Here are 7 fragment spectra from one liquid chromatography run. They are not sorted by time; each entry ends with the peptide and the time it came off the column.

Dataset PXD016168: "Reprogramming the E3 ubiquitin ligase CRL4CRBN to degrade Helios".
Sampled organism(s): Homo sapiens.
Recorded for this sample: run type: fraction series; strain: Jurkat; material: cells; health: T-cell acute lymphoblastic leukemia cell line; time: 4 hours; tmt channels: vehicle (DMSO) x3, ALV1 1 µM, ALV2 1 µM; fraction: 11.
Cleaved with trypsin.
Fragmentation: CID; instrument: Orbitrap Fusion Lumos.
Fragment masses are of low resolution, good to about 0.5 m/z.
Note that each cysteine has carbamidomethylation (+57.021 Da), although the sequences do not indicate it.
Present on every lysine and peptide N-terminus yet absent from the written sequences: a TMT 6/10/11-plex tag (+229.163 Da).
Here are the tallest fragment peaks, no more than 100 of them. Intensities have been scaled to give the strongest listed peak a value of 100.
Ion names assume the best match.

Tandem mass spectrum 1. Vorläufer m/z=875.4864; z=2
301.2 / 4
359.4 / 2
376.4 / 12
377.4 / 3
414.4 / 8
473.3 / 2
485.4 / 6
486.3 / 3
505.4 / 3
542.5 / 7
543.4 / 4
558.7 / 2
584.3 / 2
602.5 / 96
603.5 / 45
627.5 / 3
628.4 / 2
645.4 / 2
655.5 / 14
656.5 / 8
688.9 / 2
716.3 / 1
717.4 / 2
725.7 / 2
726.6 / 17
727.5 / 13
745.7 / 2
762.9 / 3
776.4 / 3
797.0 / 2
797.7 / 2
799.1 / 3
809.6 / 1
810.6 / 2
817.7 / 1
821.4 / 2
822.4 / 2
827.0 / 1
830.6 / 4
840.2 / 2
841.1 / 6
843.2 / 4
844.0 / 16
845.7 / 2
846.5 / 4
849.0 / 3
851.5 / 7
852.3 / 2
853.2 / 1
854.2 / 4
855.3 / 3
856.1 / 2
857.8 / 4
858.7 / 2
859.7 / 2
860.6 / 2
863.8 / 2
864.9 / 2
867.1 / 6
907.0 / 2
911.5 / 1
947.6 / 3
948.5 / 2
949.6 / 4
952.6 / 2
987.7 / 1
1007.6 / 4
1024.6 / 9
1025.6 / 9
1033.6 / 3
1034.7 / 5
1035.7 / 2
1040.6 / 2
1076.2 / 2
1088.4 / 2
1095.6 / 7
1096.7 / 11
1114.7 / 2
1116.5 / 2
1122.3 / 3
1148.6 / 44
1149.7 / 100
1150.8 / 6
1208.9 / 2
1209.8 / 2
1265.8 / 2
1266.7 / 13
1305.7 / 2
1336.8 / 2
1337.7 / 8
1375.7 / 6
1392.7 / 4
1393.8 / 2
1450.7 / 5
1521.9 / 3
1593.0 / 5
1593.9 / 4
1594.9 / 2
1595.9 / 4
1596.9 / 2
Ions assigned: 376.4 = y1 +K, 505.4 = y2 +E, 602.5 = y3 +P, 717.4 = y4 +D, 1024.6 = y6 +FC, 1095.6 = y7 +A, 1265.8 = y9 +GL, 1336.8 = y10 +A, 301.2 = b1 +A, 414.4 = b2 +L, 485.4 = b3 +A, 542.5 = b4 +G, 655.5 = b5 +L, 726.6 = b6 +A, 1033.6 = b8 +FC, 1148.6 = b9 +D, 1007.6 = y6-17, 627.5 = a5, 377.4 = y1 isotope, 603.5 = y3 isotope
Proposed sequence: ALAGLAFCDPEK (near certain, 99%)
Elution time: 140.8 minutes

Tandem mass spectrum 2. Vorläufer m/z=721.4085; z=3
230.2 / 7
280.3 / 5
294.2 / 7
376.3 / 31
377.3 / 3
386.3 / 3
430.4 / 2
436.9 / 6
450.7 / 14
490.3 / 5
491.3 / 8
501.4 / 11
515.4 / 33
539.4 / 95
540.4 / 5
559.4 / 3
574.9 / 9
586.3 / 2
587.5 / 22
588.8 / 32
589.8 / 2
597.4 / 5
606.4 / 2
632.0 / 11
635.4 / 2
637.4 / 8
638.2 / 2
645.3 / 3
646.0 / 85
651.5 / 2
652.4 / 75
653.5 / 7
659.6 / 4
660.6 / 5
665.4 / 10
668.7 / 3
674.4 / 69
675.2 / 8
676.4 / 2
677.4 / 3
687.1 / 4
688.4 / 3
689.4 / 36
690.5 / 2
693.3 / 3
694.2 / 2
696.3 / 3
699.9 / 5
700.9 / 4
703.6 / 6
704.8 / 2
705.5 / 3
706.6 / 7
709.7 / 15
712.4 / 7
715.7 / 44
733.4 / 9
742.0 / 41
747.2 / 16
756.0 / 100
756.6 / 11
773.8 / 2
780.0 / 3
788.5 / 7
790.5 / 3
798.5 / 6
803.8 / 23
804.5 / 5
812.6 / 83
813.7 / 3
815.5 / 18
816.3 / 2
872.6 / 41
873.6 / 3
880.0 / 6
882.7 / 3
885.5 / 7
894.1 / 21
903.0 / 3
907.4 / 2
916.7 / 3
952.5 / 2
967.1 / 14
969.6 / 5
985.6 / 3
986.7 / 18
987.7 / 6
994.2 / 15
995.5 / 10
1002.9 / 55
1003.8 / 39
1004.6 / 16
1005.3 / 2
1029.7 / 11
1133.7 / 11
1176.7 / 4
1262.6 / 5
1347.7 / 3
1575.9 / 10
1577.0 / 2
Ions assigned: 376.3 = y1 +K, 539.4 = y2 +Y, 652.4 = y3 +L, 815.5 = y4 +Y, 872.6 = y5 +G, 436.9 = y5^2+, 986.7 = y6 +N, 1133.7 = y7 +F, 1262.6 = y8 +E, 632.0 = y8^2+, 1575.9 = y11 +PSE, 788.5 = y11^2+, 587.5 = b1 +K, 294.2 = b1^2+, 386.3 = b3^2+ +PS, 450.7 = b4^2+ +E, 1029.7 = b5 +E, 515.4 = b5^2+, 1176.7 = b6 +F, 588.8 = b6^2+, 646.0 = b7^2+ +N, 674.4 = b8^2+ +G, 756.0 = b9^2+ +Y, 812.6 = b10^2+ +L, 894.1 = b11^2+ +Y, 635.4 = y3-17, 798.5 = y4-17, 969.6 = y6-17, 882.7 = b4-18, 665.4 = b8-18^2+, 747.2 = b9-18^2+, 803.8 = b10-18^2+, 715.7 = parent-18^3+, 377.3 = y1 isotope, 540.4 = y2 isotope, 653.5 = y3 isotope, 873.6 = y5 isotope, 987.7 = y6 isotope, 1577.0 = y11 isotope
Proposed sequence: KPSEEFNGYLYK (near certain, 99%)
Elution time: 92.3 minutes

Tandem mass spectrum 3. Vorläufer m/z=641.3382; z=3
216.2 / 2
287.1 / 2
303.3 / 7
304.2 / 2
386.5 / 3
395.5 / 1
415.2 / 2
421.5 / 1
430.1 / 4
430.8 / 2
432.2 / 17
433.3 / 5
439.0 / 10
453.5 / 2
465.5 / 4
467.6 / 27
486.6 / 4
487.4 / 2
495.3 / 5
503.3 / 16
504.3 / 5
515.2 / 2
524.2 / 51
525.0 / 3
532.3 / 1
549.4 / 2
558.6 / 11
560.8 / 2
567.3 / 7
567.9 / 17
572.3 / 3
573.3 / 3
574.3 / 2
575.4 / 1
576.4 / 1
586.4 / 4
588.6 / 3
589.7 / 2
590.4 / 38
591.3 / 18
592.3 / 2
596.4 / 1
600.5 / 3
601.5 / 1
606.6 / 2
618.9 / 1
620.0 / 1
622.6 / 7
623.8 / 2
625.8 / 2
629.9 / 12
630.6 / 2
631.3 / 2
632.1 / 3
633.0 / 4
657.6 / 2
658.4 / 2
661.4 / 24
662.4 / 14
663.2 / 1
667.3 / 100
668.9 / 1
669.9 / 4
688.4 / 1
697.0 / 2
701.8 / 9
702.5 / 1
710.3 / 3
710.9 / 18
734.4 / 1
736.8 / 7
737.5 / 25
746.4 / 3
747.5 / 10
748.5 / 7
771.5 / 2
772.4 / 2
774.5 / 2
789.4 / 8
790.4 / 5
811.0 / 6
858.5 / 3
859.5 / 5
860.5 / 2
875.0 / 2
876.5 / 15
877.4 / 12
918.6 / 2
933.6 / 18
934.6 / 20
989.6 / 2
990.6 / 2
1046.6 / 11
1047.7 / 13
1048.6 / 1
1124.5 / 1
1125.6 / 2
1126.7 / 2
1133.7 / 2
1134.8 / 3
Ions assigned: 303.3 = y2 +QR, 432.2 = y3 +E, 503.3 = y4 +A, 590.4 = y5 +S, 661.4 = y6 +A, 789.4 = y7 +Q, 876.5 = y8 +S, 439.0 = y8^2+, 989.6 = y9 +I, 495.3 = y9^2+, 600.5 = b3 +LQE, 747.5 = b4 +F, 933.6 = b5 +W, 1046.6 = b6 +I, 524.2 = b6^2+, 667.3 = b9^2+ +SQA, 573.3 = y5-17, 858.5 = y8-18, 859.5 = y8-17, 558.6 = b7-18^2+, 433.3 = y3 isotope, 504.3 = y4 isotope, 591.3 = y5 isotope, 601.5 = b3 isotope, 662.4 = y6 isotope, 748.5 = b4 isotope, 860.5 = y8-17 isotope
Proposed sequence: LQEFWISQASAEQR (near certain, 99%)
Elution time: 145.3 minutes

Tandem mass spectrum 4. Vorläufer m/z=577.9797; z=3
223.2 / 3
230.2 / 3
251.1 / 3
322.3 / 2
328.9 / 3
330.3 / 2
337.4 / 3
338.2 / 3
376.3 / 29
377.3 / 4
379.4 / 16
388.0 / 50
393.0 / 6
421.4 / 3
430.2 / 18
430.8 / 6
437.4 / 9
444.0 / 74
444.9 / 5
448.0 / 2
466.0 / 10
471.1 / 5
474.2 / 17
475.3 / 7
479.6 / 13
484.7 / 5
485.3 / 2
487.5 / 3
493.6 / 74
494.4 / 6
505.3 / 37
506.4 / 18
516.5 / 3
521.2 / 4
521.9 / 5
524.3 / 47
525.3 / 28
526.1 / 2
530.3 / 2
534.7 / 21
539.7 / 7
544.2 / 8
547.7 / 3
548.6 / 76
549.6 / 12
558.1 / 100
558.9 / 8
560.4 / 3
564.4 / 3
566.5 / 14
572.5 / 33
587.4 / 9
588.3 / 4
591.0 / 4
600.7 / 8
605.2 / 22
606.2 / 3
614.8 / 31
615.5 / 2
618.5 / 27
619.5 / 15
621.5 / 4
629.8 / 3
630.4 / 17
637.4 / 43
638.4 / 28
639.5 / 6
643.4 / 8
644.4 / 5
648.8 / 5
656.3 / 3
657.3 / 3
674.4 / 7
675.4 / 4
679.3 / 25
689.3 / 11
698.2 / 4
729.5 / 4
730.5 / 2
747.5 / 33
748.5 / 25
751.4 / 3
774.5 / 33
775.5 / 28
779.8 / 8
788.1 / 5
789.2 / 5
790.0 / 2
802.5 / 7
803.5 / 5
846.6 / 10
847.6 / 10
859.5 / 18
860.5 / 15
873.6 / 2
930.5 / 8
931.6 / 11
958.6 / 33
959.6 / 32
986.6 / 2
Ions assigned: 338.2 = y2 +YR, 524.3 = y4 +SV, 637.4 = y5 +I, 774.5 = y6 +H, 388.0 = y6^2+, 873.6 = y7 +V, 930.5 = y8 +G, 466.0 = y8^2+, 474.2 = b2 +ED, 587.4 = b3 +I, 674.4 = b4 +S, 802.5 = b5 +Q, 859.5 = b6 +G, 430.2 = b6^2+, 958.6 = b7 +V, 548.6 = b8^2+ +H, 605.2 = b9^2+ +I, 779.8 = b12^2+ +SVY, 437.4 = y3 or y7^2+, 475.3 = b2 isotope, 588.3 = b3 isotope, 675.4 = b4 isotope
Proposed sequence: EDISQGVHISVYR (near certain, 99%)
Elution time: 55.1 minutes

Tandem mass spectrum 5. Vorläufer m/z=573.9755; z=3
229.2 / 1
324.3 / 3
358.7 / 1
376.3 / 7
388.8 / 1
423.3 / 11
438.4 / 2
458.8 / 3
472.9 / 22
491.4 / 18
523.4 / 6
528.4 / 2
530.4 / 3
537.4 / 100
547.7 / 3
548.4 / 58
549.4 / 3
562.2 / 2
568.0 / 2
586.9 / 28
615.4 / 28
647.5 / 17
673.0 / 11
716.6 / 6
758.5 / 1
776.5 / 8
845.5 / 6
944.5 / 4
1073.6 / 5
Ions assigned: 376.3 = y1 +K, 491.4 = y2 +D, 548.4 = y3 +G, 647.5 = y4 +V, 324.3 = y4^2+, 776.5 = y5 +E, 716.6 = b3 +HYW, 845.5 = b4 +E, 423.3 = b4^2+, 944.5 = b5 +V, 472.9 = b5^2+, 1073.6 = b6 +E, 537.4 = b6^2+, 615.4 = b8^2+ +VG, 673.0 = b9^2+ +D, 586.9 = b7^2+ or y8-18^2+, 549.4 = y3 isotope
Proposed sequence: HYWEVEVGDK (near certain, 99%)
Elution time: 69.6 minutes

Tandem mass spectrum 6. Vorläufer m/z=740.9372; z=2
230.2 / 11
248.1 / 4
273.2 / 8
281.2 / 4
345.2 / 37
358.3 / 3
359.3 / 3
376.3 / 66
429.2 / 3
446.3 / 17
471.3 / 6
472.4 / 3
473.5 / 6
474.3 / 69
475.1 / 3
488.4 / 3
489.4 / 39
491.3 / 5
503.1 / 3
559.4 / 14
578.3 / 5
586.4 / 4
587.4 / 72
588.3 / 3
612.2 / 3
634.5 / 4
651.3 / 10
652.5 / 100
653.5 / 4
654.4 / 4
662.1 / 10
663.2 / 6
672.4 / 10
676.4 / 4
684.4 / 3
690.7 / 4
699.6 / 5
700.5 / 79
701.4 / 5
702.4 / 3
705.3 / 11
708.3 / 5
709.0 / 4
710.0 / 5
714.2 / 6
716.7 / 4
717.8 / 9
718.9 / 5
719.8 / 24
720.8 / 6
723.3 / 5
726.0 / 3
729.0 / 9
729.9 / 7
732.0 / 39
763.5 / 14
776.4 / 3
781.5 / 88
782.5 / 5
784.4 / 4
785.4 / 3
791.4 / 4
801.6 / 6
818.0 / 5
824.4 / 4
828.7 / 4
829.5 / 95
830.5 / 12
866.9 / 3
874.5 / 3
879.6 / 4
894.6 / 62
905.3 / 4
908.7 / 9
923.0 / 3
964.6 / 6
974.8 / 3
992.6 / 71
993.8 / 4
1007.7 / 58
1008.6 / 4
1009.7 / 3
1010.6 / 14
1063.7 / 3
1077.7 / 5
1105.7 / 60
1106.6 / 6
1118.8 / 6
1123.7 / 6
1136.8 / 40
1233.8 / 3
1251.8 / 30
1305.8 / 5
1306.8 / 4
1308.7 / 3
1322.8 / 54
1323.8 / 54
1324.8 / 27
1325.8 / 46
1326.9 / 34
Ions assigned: 376.3 = y1 +K, 489.4 = y2 +I, 652.5 = y3 +Y, 781.5 = y4 +E, 894.6 = y5 +I, 1007.7 = y6 +L, 1136.8 = y7 +E, 345.2 = b1 +D, 474.3 = b2 +E, 587.4 = b3 +L, 700.5 = b4 +I, 829.5 = b5 +E, 992.6 = b6 +Y, 1105.7 = b7 +I, 634.5 = y3-18, 763.5 = y4-18, 1118.8 = y7-18, 446.3 = a2, 559.4 = a3, 672.4 = a4, 1077.7 = a7, 732.0 = parent-18^2+, 475.1 = b2 isotope, 588.3 = b3 isotope, 653.5 = y3 isotope, 701.4 = b4 isotope, 782.5 = y4 isotope, 830.5 = b5 isotope, 993.8 = b6 isotope, 1008.6 = y6 isotope, 1106.6 = b7 isotope
Proposed sequence: DELIEYIK (near certain, 99%)
Elution time: 140.9 minutes

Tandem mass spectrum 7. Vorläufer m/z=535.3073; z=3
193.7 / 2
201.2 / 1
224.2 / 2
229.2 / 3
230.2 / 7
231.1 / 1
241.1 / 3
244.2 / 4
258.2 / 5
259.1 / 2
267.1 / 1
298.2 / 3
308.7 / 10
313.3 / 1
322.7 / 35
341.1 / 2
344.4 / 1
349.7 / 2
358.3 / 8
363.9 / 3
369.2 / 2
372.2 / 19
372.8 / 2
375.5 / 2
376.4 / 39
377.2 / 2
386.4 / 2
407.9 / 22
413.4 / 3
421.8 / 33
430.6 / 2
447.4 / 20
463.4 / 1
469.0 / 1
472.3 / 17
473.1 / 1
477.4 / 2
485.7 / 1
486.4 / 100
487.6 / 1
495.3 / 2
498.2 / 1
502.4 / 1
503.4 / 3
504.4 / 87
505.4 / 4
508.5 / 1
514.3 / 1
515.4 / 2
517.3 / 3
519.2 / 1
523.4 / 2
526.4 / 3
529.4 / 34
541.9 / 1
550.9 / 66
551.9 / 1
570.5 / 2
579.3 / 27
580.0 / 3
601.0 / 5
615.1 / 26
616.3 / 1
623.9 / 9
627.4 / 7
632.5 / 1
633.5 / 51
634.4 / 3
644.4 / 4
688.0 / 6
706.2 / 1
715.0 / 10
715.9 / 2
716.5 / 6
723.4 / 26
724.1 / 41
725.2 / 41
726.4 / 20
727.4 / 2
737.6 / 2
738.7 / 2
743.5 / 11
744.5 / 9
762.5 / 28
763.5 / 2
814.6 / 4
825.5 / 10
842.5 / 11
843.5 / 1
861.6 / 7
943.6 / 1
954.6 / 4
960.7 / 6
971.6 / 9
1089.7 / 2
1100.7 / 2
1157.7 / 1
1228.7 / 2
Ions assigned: 376.4 = y1 +K, 447.4 = y2 +A, 504.4 = y3 +G, 633.5 = y4 +E, 762.5 = y5 +E, 861.6 = y6 +V, 960.7 = y7 +V, 1089.7 = y8 +E, 386.4 = b1 +R, 258.2 = b2^2+ +E, 644.4 = b3 +E, 322.7 = b3^2+, 743.5 = b4 +V, 372.2 = b4^2+, 842.5 = b5 +V, 421.8 = b5^2+, 971.6 = b6 +E, 1100.7 = b7 +E, 550.9 = b7^2+, 1157.7 = b8 +G, 579.3 = b8^2+, 1228.7 = b9 +A, 615.1 = b9^2+, 601.0 = y9-18^2+, 627.4 = b3-17, 825.5 = b5-17, 954.6 = b6-17, 477.4 = b6-18^2+, 358.3 = a1 or y1-18, 486.4 = b6^2+ or y3-18, 529.4 = parent-18^3+, 377.2 = y1 isotope, 505.4 = y3 isotope, 634.4 = y4 isotope, 763.5 = y5 isotope, 843.5 = b5 isotope
Proposed sequence: REEVVEEGAK (near certain, 99%)
Elution time: 20.3 minutes